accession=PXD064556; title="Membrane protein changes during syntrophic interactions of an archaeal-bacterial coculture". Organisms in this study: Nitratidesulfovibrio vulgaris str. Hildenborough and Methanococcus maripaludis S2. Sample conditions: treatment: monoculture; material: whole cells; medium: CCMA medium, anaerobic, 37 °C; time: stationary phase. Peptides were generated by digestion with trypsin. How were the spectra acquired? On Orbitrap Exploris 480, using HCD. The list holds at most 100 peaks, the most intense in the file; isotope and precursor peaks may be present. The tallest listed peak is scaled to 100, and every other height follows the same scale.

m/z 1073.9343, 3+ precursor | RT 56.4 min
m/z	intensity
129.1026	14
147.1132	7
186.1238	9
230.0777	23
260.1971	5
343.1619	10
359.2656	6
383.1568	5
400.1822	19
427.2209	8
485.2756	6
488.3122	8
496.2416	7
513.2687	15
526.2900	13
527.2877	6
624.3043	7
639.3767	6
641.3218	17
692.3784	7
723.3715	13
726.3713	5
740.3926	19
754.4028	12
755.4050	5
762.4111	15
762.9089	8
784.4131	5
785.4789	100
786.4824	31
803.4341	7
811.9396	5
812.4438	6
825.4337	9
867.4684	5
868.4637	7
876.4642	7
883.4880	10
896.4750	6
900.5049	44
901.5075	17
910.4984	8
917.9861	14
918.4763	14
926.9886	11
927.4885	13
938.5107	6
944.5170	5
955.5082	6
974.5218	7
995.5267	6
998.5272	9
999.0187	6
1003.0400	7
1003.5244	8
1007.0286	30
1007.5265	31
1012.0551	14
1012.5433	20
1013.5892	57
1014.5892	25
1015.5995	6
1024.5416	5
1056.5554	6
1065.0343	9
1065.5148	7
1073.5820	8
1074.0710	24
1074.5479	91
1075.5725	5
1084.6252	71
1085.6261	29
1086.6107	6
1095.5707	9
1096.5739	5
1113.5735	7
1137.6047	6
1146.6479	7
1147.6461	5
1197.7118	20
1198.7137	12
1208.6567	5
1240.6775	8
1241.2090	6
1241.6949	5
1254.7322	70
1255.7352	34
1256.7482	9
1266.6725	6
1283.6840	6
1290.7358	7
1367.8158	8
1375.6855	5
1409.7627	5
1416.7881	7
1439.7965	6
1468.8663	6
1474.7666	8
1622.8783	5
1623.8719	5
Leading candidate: DNIGLQVGLNLEKEVETLGIALDPSLEVIK
Assignment confidence: 99%
Elemental formula: C143H243N35O48 | Intensity explained: 66% | Backbone bonds with an ion: 23 of 29 | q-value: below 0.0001 | Species: Methanococcus maripaludis | Neutral mass: 3218.781 Da
Peak annotations:
* 129.1026 = y1-H2O
* 147.1132 = y1
* 230.0777 = b2
* 260.1971 = y2
* 343.1619 = b3
* 359.2656 = y3
* 383.1568 = b4-NH3
* 400.1822 = b4
* 427.2209 = int PSLE
* 485.2756 = a5
* 488.3122 = y4
* 496.2416 = b5-NH3
* 513.2687 = b5
* 526.2900 = int PSLEV
* 624.3043 = b6-NH3
* 639.3767 = int PSLEVI
* 641.3218 = b6
* 723.3715 = b7-NH3
* 740.3926 = b7
* 762.4111 = b14++
* 762.9089 = b14++ iso1
* 785.4789 = y7
* 786.4824 = y7 iso1
* 803.4341 = b15-NH3++
* 811.9396 = b15++
* 812.4438 = b15++ iso1
* 876.4642 = b16++
* 900.5049 = y8
* 901.5075 = y8 iso1
* 910.4984 = b9
* 917.9861 = b17-H2O++
* 918.4763 = b17-NH3++
* 926.9886 = b17++
* 927.4885 = b17++ iso1
* 974.5218 = b18-H2O++
* 1003.0400 = b19-H2O++
* 1003.5244 = b19-NH3++
* 1013.5892 = y9
* 1014.5892 = y9 iso1
* 1015.5995 = y9 iso2
* 1024.5416 = b10
* 1084.6252 = y10
* 1085.6261 = y10 iso1
* 1146.6479 = y21-H2O++
* 1197.7118 = y11
* 1198.7137 = y11 iso1
* 1254.7322 = y12
* 1255.7352 = y12 iso1
* 1256.7482 = y12 iso2
* 1266.6725 = b12
* 1367.8158 = y13
* 1468.8663 = y14
* 1622.8783 = b15
* 1623.8719 = b15 iso1